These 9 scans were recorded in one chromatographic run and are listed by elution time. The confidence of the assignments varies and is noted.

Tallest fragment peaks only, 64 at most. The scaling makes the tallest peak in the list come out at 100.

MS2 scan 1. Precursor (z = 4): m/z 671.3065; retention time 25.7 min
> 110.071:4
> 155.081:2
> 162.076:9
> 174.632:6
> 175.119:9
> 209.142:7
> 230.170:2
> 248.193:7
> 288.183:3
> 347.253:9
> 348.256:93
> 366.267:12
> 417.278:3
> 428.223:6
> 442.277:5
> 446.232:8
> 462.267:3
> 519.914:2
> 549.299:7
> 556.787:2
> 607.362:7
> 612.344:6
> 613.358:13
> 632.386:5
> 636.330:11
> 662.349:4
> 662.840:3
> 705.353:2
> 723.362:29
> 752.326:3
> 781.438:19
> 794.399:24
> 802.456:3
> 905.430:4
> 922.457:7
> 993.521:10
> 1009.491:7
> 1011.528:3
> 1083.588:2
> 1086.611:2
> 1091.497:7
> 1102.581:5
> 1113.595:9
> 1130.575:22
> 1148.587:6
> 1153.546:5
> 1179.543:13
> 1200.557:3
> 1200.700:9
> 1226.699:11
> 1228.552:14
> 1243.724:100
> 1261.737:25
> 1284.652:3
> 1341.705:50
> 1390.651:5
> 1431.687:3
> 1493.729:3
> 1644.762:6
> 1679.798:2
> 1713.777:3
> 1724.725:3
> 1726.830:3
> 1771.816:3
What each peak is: 175.12 [y1], 462.27 [y4], 549.30 [y5], 636.33 [y6], 723.36 [y7], 794.40 [y8], 922.46 [y9], 1009.49 [y10], 1153.55 [y12], 288.18 [b2^2], 1091.50 [b6], 1228.55 [b7], 705.35 [y7-H2O], 905.43 [y9-NH3], 1390.65 [y15-CH4SO], 781.44 [b4-H3PO4], 993.52 [b6-H3PO4], 1130.58 [b7-H3PO4], 1284.65 [b9-H3PO4], 1431.69 [b10-H3PO4], 1200.56 [a7], 110.07 [imm H]
Proposed sequence: [TMTpro]-NRHS[Phospho]PDHPGM[Oxidation]GSSQASSSSSLR (prob. 0.99)
Calculated monoisotopic mass: 2681.1938 Da; Protein: Mediator of RNA polymerase II transcription subunit 19 (Med19, D3ZAP1)

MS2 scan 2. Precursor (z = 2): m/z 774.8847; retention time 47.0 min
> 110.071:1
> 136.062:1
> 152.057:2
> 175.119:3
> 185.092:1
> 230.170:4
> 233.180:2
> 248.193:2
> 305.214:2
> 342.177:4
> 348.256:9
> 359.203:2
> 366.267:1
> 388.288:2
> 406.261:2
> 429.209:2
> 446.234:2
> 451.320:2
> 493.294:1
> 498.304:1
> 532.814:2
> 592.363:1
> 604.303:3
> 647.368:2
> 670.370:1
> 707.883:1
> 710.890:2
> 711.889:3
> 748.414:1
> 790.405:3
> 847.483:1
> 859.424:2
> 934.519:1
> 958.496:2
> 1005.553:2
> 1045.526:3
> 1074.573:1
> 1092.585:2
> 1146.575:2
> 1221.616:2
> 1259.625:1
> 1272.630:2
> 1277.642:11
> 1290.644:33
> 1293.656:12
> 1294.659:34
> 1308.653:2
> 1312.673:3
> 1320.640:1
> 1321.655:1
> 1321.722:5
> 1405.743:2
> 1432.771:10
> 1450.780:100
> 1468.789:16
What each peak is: 175.12 [y1], 359.20 [y3], 446.23 [y4], 604.30 [y6], 790.41 [y8], 406.26 [b1], 493.29 [b2], 592.36 [b3], 342.18 [y3-NH3], 429.21 [y4-NH3], 859.42 [y9-H3PO4], 958.50 [y10-H3PO4], 1045.53 [y11-H3PO4], 748.41 [b5-H3PO4], 847.48 [b6-H3PO4], 934.52 [b7-H3PO4], 1005.55 [b8-H3PO4], 1092.59 [b9-H3PO4], 305.21 [whole tag]
Proposed sequence: [TMTpro]-TSVS[Phospho]SVSASPSR (prob. 0.85)
Calculated monoisotopic mass: 1547.7517 Da; Protein: Neurofilament heavy polypeptide (Nefh, P16884)

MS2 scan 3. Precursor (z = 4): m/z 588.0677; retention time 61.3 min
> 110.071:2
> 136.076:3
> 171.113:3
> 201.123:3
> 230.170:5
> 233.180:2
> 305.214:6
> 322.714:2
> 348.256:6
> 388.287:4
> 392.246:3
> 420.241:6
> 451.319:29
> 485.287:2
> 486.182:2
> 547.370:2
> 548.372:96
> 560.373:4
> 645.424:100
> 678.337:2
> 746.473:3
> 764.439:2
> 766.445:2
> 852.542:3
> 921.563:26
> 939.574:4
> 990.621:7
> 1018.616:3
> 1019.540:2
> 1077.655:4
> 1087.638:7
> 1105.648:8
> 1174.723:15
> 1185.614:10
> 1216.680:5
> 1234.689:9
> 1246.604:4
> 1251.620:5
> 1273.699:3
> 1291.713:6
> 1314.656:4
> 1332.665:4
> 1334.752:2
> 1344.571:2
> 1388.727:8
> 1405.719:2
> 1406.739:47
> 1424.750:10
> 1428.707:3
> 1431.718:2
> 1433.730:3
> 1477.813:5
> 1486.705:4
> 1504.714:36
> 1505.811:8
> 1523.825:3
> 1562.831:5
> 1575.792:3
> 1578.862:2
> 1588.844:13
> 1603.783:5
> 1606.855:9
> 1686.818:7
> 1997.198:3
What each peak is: 451.32 [y1], 548.37 [y2], 645.42 [y3], 746.47 [y4], 420.24 [b1], 852.54 [b2], 1019.54 [b3], 1332.67 [b6], 1504.71 [b8], 1603.78 [b9], 921.56 [b3-H3PO4], 1018.62 [b4-H3PO4], 1105.65 [b5-H3PO4], 1185.61 [b5-H2O], 1234.69 [b6-H3PO4], 1314.66 [b6-H2O], 1291.71 [b7-H3PO4], 1406.74 [b8-H3PO4], 1486.71 [b8-H2O], 1505.81 [b9-H3PO4], 1606.86 [b10-H3PO4], 1686.82 [b10-H2O], 392.25 [a1], 1575.79 [a9], 201.12 [int VT], 486.18 [int PSEGD], 305.21 [whole tag]
Proposed sequence: [TMTpro]-DK[TMTpro]S[Phospho]PSEGDVTPPK[TMTpro] (prob. 0.95)
Calculated monoisotopic mass: 2348.2446 Da

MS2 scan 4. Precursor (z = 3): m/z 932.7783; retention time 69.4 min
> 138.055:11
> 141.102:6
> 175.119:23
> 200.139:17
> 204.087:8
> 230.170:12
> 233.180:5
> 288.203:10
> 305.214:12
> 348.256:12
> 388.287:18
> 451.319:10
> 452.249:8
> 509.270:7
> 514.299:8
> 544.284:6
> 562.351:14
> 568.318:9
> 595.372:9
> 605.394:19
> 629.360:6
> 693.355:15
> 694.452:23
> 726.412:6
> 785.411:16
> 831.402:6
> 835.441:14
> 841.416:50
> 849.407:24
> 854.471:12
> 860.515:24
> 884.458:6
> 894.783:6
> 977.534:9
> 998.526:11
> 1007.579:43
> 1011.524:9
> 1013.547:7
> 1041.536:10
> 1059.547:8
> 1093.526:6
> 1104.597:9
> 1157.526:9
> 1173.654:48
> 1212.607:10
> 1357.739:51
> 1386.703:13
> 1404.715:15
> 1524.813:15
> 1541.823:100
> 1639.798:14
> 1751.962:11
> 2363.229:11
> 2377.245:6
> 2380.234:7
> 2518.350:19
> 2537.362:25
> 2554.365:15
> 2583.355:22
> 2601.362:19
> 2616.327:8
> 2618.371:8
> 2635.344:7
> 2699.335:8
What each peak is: 175.12 [y1], 694.45 [y3], 1007.58 [y6], 1639.80 [y12], 452.25 [b1], 509.27 [b2], 693.36 [b4], 1157.53 [b8], 1173.65 [y8-H3PO4], 1357.74 [y10-H3PO4], 1541.82 [y12-H3PO4], 1751.96 [y14-H3PO4], 629.36 [b4-CH4SO], 849.41 [b6-H3PO4], 1059.55 [b8-H3PO4], 1093.53 [b8-CH4SO], 305.21 [whole tag]
Proposed sequence: [TMTpro]-M[Oxidation]GPSSS[Phospho]PIPSPSPS[Phospho]PTDSK[TMTpro]R (prob. 0.80); [TMTpro]-M[Oxidation]GPSS[Phospho]SPIPSPSPS[Phospho]PTDSK[TMTpro]R (prob. 0.15)
Too few site-determining ions to place the modification firmly.
Protein: Protein kinase C gamma type (Prkcg, P63319)

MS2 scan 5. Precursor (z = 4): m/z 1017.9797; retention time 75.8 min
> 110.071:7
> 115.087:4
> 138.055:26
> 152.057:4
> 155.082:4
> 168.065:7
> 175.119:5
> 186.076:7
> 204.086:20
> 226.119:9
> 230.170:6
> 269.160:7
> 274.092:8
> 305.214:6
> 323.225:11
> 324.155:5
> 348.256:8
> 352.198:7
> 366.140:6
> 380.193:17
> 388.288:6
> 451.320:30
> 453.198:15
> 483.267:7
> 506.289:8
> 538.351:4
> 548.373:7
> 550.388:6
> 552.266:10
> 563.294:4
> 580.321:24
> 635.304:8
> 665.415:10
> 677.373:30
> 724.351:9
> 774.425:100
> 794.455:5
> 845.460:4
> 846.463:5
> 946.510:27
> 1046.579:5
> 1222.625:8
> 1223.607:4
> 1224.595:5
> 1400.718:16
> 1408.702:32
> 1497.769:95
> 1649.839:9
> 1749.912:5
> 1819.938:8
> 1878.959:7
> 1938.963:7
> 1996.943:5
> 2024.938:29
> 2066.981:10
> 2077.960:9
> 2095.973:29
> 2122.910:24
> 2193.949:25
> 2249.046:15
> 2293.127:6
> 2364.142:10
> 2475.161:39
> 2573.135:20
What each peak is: 175.12 [y1], 483.27 [y4], 580.32 [y5], 677.37 [y6], 774.43 [y7], 845.46 [y8], 946.51 [y9], 1400.72 [y13], 1497.77 [y14], 506.29 [b2], 563.29 [y5-NH3], 1222.63 [b8-H3PO4], 1408.70 [b9-H3PO4], 2249.05 [b19-H3PO4], 155.08 [int PG], 226.12 [int PQ], 324.16 [int PPE], 380.19 [int PGPQ], 453.20 [int PPEE], 552.27 [int PPEEV], 110.07 [imm H], 305.21 [whole tag]
Proposed sequence: [TMTpro]-SNPQHRES[Phospho]WPGMGSGEAPGPQPPEEVTAPPPPPNR (prob. 0.55); [TMTpro]-SNPQHRESWPGMGS[Phospho]GEAPGPQPPEEVTAPPPPPNR (prob. 0.30)
Too few site-determining ions to place the modification firmly.
Protein: Kinesin-like protein KIF1C (Kif1c, O35787)

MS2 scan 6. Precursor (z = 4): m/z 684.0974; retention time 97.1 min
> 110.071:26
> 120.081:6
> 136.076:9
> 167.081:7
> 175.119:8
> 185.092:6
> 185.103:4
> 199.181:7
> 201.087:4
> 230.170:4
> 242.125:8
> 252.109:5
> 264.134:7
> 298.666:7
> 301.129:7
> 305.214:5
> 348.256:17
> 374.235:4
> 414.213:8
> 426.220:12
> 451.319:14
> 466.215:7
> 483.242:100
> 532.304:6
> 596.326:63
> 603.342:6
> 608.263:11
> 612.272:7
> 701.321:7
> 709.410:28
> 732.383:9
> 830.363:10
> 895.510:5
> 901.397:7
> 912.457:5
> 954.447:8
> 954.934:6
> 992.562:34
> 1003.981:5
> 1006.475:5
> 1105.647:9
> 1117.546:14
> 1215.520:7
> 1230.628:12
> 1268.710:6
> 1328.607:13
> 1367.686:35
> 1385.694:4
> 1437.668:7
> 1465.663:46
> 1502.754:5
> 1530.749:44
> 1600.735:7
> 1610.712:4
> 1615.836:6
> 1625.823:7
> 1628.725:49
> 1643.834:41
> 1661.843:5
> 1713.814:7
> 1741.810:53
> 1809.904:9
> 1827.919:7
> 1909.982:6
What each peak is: 175.12 [y1], 185.10 [y3^2], 426.22 [y4], 483.24 [y5], 242.13 [y5^2], 596.33 [y6], 298.67 [y6^2], 709.41 [y7], 895.51 [y9], 992.56 [y10], 1105.65 [y11], 1268.71 [y12], 701.32 [b4], 830.36 [b5], 901.40 [b6], 1215.52 [b9], 1328.61 [b10], 1465.66 [b11], 1628.73 [b12], 1741.81 [b13], 466.22 [y5-NH3], 532.30 [b3-H3PO4], 612.27 [b3-H2O], 603.34 [b4-H3PO4], 732.38 [b5-H3PO4], 1117.55 [b9-H3PO4], 1230.63 [b10-H3PO4], 1367.69 [b11-H3PO4], 1530.75 [b12-H3PO4], 1610.71 [b12-H2O], 1643.83 [b13-H3PO4], 1827.92 [b15-H3PO4], 954.45 [b15-H2O^2], 954.93 [b15-NH3^2], 1003.98 [b16-H2O^2], 1437.67 [a11], 1600.74 [a12], 1713.81 [a13], 167.08 [int PS-H2O], 185.09 [int PS], 201.09 [int AE], 252.11 [int GGH], 301.13 [int HY], 414.21 [int IHY], 110.07 [imm H], 136.08 [imm Y], 305.21 [whole tag]
Proposed sequence: [TMTpro]-S[Phospho]ASAEAANEIHYIPSVLIGGHGR (prob. 0.95)
Calculated monoisotopic mass: 2732.3608 Da; Protein: RCG46046 (Astn1, A6ID38)

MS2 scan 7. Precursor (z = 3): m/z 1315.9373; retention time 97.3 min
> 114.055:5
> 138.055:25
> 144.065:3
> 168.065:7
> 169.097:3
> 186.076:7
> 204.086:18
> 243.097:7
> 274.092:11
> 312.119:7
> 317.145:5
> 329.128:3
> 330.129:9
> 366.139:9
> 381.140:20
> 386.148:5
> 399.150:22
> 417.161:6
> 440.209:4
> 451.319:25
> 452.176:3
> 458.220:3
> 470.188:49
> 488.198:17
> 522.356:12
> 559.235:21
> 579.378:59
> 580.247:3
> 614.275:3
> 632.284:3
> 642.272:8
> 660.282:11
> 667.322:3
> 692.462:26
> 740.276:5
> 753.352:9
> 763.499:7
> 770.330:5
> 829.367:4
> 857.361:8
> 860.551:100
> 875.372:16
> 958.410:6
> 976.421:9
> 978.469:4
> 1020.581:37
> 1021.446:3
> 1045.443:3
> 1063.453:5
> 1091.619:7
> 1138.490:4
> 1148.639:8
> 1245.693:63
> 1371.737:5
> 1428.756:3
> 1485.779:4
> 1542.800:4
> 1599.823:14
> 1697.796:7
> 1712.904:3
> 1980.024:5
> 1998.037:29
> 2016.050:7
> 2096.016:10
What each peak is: 451.32 [y1], 522.36 [y2], 579.38 [y3], 692.46 [y4], 763.50 [y5], 860.55 [y6], 1020.58 [y7], 1091.62 [y8], 1148.64 [y9], 1245.69 [y10], 1697.80 [y16], 2096.02 [y20], 114.06 [b1], 243.10 [b2], 330.13 [b3], 417.16 [b4], 488.20 [b5], 559.24 [b6], 660.28 [b7], 875.37 [b9], 1371.74 [y12-H3PO4], 1428.76 [y13-H3PO4], 1485.78 [y14-H3PO4], 1542.80 [y15-H3PO4], 1599.82 [y16-H3PO4], 1712.90 [y17-H3PO4], 1998.04 [y20-H3PO4], 312.12 [b3-H2O], 399.15 [b4-H2O], 470.19 [b5-H2O], 642.27 [b7-H2O], 770.33 [b8-H2O], 857.36 [b9-H2O], 632.28 [a7], 169.10 [int PA], 317.15 [int TQS], 329.13 [int AC[Carbamidomethyl]P], 386.15 [int PGAC[Carbamidomethyl]]
Proposed sequence: [Acetyl]-AESSAATQSPSVSSSSSGAEPSTLGGGGGS[Phospho]PGAC[Carbamidomethyl]PALGAK[TMTpro] (prob. 0.99)
Calculated monoisotopic mass: 3944.7908 Da; Protein: Reticulon-3 (Rtn3, Q6RJR6)

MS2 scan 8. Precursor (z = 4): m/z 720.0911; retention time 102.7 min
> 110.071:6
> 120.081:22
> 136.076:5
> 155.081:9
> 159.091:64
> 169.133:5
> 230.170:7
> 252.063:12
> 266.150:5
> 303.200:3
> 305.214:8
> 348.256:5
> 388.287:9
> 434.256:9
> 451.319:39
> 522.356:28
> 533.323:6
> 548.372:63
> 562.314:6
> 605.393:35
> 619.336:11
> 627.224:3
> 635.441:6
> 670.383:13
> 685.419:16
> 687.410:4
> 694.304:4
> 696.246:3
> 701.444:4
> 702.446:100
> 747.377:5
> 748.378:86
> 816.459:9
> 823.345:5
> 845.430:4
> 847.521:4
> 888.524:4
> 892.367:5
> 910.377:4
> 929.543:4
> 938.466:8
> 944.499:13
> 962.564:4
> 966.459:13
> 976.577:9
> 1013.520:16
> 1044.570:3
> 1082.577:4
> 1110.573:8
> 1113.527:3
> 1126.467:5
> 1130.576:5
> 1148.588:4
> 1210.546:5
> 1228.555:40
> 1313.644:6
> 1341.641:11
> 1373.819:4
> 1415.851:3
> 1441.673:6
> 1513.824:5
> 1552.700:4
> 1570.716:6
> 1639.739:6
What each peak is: 451.32 [y1], 548.37 [y2], 605.39 [y3], 303.20 [y3^2], 702.45 [y4], 888.52 [y5], 434.26 [b1], 562.31 [b2], 619.34 [b3], 748.38 [b4], 845.43 [b5], 944.50 [b6], 685.42 [y4-NH3], 1013.52 [b7-H3PO4], 1110.57 [b8-H3PO4], 1441.67 [b11-H3PO4], 1570.72 [b12-H3PO4], 155.08 [int PG], 120.08 [imm F], 159.09 [imm W], 305.21 [whole tag]
Proposed sequence: [TMTpro]-EQGEPVS[Phospho]PSEDESFSWPGPK[TMTpro] (prob. 0.85); [TMTpro]-EQGEPVSPS[Phospho]EDESFSWPGPK[TMTpro] (prob. 0.05)
Too few site-determining ions to place the modification firmly.
Calculated monoisotopic mass: 2876.3403 Da

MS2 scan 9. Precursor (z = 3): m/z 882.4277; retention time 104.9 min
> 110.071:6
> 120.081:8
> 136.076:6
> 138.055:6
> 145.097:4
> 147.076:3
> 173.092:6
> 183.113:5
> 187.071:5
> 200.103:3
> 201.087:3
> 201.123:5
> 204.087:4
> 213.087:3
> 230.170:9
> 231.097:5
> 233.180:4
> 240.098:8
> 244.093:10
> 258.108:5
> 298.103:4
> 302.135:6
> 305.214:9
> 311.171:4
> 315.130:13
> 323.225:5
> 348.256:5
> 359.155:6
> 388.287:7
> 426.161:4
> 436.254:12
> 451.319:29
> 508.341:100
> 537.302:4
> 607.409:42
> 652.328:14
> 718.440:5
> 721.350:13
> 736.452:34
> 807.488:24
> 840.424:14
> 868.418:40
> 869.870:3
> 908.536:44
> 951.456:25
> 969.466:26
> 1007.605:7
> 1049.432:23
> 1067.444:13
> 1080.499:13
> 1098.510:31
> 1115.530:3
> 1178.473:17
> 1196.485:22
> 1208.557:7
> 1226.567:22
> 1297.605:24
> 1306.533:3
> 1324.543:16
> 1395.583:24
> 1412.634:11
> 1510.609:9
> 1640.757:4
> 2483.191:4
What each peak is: 451.32 [y1], 508.34 [y2], 607.41 [y3], 736.45 [y4], 807.49 [y5], 908.54 [y6], 1007.61 [y7], 436.25 [b1], 537.30 [b2], 652.33 [b3], 1067.44 [b6], 1196.49 [b7], 1324.54 [b8], 1395.58 [b9], 1510.61 [b10], 718.44 [y4-H2O], 721.35 [b4-H3PO4], 868.42 [b5-H3PO4], 969.47 [b6-H3PO4], 1049.43 [b6-H2O], 1098.51 [b7-H3PO4], 1178.47 [b7-H2O], 1226.57 [b8-H3PO4], 1306.53 [b8-H2O], 1297.61 [b9-H3PO4], 1412.63 [b10-H3PO4], 145.10 [int TA-CO], 173.09 [int TA], 183.11 [int VT-H2O], 187.07 [int AD], 200.10 [int QA], 201.09 [int AE], 201.12 [int VT], 213.09 [int TE-H2O], 231.10 [int TE], 240.10 [int EQ-H2O], 244.09 [int DQ], 258.11 [int EQ], 302.14 [int TAE], 315.13 [int QAD], 359.16 [int TEQ], 120.08 [imm F], 305.21 [whole tag]
Proposed sequence: [TMTpro]-MTDS[Phospho]FTEQADQVTAEVGK[TMTpro] (prob. 0.99)
Calculated monoisotopic mass: 2644.2589 Da; Protein: Dihydropteridine reductase (Qdpr, P11348)

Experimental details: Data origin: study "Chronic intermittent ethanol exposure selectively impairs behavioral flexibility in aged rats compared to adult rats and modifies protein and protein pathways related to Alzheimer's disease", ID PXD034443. The biological source of the sample is Rattus norvegicus. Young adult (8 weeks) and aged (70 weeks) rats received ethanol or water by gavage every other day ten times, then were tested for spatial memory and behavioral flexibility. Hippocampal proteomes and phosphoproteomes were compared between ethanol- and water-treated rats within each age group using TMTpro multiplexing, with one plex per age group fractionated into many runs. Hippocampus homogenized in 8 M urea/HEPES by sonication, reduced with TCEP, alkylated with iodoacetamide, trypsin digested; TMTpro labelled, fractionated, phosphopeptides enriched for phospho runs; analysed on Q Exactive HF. Proteolytic enzyme: trypsin. The instrument in this experiment was Q Exactive HF.